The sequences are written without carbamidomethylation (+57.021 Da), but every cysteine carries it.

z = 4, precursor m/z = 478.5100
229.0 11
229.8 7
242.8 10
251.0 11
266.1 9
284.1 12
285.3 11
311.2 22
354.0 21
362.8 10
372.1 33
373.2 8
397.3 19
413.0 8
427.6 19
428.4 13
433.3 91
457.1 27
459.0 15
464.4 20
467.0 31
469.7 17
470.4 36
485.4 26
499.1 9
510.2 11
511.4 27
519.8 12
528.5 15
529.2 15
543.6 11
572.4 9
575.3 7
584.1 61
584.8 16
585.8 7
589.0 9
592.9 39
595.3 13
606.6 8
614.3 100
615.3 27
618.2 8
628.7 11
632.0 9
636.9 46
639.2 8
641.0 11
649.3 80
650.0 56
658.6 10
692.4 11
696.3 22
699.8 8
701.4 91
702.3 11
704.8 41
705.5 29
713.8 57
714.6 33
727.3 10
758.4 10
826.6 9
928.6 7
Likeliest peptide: RQSLELQKCEEILHK (confidence 99%)
Modified residues: only the fixed ones | Formula: C81H139N25O26S | Theoretical neutral mass: 1910.0044 Da | Error: +3.4 ppm | Species: Homo sapiens | Precursor neutral mass: 1910.011 Da | Order taken from the database: R1-S3, H14-K15
Identified fragments:
y2: 284.1
y3: 397.3
y4: 510.2
y5: 639.2
y7: 928.6
y8++: 529.2
y9++: 592.9
y10++: 649.3
y10+++: 433.3
y11++: 713.8
b3: 372.1
b4: 485.4
b5: 614.3
b6: 727.3
b9++: 572.4
b10++: 636.9
b11++: 701.4
y2-H2O: 266.1
b3 iso1: 373.2
b5 iso1: 615.3

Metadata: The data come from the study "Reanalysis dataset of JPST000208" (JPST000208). This sample is of Homo sapiens origin. Sample details: material: cultured cells; health: colorectal cancer; mixed cell lines: SW480 (non-metastatic) and SW620 (metastatic). The protease used was trypsin. Instrument = LTQ Orbitrap Velos. MS2 resolution: low (0.5 m/z tolerance).